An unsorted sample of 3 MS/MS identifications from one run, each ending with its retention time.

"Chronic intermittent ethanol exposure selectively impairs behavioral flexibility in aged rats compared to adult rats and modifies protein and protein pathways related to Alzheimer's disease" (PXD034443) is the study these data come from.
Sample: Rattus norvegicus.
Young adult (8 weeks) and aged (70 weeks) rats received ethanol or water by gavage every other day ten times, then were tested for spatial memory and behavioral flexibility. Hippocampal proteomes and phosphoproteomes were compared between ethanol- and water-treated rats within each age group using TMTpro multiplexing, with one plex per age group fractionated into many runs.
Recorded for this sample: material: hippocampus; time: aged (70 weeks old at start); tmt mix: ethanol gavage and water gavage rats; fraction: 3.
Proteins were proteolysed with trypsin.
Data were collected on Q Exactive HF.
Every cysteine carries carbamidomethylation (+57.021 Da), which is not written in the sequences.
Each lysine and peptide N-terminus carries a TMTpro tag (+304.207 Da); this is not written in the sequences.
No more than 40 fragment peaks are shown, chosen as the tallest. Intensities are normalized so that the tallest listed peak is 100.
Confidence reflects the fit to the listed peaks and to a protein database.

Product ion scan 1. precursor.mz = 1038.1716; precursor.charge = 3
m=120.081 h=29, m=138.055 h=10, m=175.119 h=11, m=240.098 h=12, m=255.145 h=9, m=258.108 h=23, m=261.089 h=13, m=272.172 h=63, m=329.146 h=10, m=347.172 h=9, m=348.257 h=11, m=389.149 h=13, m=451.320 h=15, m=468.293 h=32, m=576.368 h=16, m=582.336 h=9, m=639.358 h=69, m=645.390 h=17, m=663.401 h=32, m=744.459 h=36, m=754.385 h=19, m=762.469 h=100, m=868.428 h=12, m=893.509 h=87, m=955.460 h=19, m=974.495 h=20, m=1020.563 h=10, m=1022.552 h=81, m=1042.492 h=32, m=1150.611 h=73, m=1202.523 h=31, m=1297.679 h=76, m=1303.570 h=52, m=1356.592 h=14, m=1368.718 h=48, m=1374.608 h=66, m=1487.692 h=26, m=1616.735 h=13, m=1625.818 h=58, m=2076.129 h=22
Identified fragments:
mz,ion
175.119,y1
272.172,y2
468.293,y4
582.336,y5
639.358,y6
754.385,y7
868.428,y8
955.460,y9
1042.492,y10
1202.523,y11
1303.570,y12
1374.608,y13
1487.692,y14
1616.735,y15
576.368,b3
663.401,b4
762.469,b5
893.509,b6
1022.552,b7
1150.611,b8
1297.679,b9
1368.718,b10
1625.818,b12
255.145,y2-NH3
1356.592,y13-H2O
645.390,b4-H2O
744.459,b5-H2O
240.098,internal EQ-H2O
258.108,internal EQ
261.089,internal ME
329.146,internal AQE
347.172,internal QFA
389.149,internal MEQ
120.081,immonium F
Rank 1: GTLSVMEQFAQEIATCSSNN[+0.9840]GNPVPR (99%)
RT: 99.8 min

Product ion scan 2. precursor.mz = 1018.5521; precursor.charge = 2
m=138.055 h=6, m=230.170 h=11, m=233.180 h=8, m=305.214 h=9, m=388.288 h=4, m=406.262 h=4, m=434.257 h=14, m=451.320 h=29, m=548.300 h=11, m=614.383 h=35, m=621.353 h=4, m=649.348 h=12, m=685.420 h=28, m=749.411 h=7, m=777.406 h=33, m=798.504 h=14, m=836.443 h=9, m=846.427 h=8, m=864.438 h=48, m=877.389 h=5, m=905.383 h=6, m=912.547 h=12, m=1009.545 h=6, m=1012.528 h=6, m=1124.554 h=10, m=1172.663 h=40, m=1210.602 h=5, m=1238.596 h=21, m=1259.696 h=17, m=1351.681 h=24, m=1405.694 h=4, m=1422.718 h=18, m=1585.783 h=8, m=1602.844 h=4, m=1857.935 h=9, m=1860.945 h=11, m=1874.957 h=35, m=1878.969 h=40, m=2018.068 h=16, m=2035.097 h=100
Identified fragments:
mz,ion
451.320,y1
614.383,y2
685.420,y3
798.504,y4
912.547,y5
1172.663,y7
1259.696,y8
1602.844,y11
434.257,b1
548.300,b2
649.348,b3
777.406,b4
864.438,b5
1124.554,b7
1238.596,b8
1351.681,b9
1422.718,b10
1585.783,b11
846.427,b5-H2O
1405.694,b10-NH3
406.262,a1
621.353,a3
749.411,a4
836.443,a5
1210.602,a8
1009.545,prec-H2O++
305.214,cleaved tag
Rank 1: ENTQSPYNLAYK (99%)
RT: 56.7 min

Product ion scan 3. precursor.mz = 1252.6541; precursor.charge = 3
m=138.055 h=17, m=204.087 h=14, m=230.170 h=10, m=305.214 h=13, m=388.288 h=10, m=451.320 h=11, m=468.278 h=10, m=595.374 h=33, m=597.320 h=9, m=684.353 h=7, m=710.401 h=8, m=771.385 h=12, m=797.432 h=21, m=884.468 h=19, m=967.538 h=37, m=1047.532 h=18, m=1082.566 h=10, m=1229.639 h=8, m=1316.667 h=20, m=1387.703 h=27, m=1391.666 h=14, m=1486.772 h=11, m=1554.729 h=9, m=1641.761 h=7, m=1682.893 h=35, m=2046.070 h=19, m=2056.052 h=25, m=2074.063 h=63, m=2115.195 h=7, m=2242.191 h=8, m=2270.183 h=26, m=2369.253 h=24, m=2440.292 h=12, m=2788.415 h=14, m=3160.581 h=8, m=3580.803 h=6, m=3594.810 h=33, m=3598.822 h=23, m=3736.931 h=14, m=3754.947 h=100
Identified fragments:
mz,ion
451.320,y1
595.374,y3
710.401,y4
797.432,y5
967.538,y7
1082.566,y8
1229.639,y9
1316.667,y10
1387.703,y11
1486.772,y12
1682.893,y14
2115.195,y15
468.278,b1
597.320,b2
684.353,b3
771.385,b4
884.468,b5
1047.532,b6
1391.666,b9
1554.729,b10
1641.761,b11
2074.063,b12
2270.183,b14
2369.253,b15
2440.292,b16
2056.052,b12-H2O
2046.070,a12
2242.191,a14
305.214,cleaved tag
Rank 1: YESSLYSQEYSKPVVASFN[+0.9840]GLSDGSK (99%)
RT: 79.4 min